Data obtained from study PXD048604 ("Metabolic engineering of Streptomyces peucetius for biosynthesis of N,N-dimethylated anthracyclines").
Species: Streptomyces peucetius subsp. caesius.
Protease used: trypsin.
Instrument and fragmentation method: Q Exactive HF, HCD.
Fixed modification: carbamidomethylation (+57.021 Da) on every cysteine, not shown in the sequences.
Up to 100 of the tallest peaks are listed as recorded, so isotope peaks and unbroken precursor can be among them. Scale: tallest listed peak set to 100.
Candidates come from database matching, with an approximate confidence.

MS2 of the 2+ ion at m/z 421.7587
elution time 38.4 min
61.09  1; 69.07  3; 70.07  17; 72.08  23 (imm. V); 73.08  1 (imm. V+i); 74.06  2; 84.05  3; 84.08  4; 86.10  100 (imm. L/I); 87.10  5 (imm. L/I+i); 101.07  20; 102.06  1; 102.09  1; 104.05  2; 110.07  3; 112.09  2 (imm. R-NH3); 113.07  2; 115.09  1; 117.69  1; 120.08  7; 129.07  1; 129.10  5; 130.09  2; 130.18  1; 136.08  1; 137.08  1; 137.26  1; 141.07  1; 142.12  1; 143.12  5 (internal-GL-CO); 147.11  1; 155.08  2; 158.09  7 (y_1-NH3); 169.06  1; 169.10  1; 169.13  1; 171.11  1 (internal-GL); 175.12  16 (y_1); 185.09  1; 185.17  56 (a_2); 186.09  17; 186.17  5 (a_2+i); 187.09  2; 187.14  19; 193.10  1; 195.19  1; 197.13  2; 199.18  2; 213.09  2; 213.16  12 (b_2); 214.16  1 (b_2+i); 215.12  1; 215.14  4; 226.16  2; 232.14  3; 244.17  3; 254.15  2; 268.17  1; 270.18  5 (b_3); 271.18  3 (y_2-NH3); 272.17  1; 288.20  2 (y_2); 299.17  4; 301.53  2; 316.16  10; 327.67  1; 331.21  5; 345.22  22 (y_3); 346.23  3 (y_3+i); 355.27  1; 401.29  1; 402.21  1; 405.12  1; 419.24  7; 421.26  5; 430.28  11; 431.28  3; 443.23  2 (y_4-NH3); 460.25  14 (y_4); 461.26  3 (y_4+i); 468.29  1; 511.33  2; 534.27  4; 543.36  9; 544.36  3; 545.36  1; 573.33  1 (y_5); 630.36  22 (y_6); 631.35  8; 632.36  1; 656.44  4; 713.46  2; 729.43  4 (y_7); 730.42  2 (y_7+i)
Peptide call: IVGLN(deam)GIR, probability 0.95
Chemical formula: C37H67N11O11
Monoisotopic mass: 841.5022 Da
Matched intensity: 57%
Backbone bonds with an ion: 7 of 7
Measured neutral mass: 841.503 Da
Order taken from the database: none